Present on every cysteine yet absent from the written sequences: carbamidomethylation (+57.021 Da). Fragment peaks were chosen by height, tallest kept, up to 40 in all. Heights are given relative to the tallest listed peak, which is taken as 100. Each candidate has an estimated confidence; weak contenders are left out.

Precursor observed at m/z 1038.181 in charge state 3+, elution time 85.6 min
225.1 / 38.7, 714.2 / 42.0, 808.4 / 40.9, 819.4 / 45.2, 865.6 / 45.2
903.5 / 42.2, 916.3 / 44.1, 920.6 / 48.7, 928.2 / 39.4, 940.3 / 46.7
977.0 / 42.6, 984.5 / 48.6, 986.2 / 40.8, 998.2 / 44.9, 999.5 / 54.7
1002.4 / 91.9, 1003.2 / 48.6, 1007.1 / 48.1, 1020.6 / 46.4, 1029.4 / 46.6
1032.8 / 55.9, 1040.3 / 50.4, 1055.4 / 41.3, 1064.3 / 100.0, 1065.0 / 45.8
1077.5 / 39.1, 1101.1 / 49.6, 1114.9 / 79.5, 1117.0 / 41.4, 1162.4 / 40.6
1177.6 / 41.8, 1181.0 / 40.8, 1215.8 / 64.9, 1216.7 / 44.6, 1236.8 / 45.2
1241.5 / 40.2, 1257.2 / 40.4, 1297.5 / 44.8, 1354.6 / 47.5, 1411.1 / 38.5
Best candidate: KYDLYSDTPAEVSDDLNALALETTSRPK (90%)
Mods: none; Theoretical neutral mass: 3111.5248 Da; Matched intensity: 24%; Backbone bonds with an ion: 7 of 27; Protein: Sodium/glutamate symporter (gltS, D6GR83); Location: 186-213; Order not shown by the fragments: K1-Y2, D3-L4, S6-D7, P9-A18, A20-K28
Explained peaks:
  999.5 b18(2+)
  1002.4 y9
  1064.3 y20(2+)
  1114.9 y21(2+)
  1215.8 y23(2+)
  1297.5 y24(2+)
  1411.1 y26(2+)

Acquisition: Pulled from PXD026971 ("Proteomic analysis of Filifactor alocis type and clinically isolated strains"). Source organism: Filifactor alocis. Plate-grown cells (FAA, anaerobic, 3 days) suspended in PBS, digested with PreOmics iST kit; nano-LC C18 (EASY-Spray) 110 min gradient, Orbitrap Fusion DDA, HCD ion trap MS/MS; pooled reference sample for Progenesis label-free quantification. Experimental condition: material: cells; medium: fastidious anaerobe agar; time: 3 days; extract: tryptic digest (PreOmics iST). Digested with trypsin. Fragmentation: HCD; instrument: Orbitrap Fusion. Fragments were measured at unit resolution, so match them within 0.5 m/z.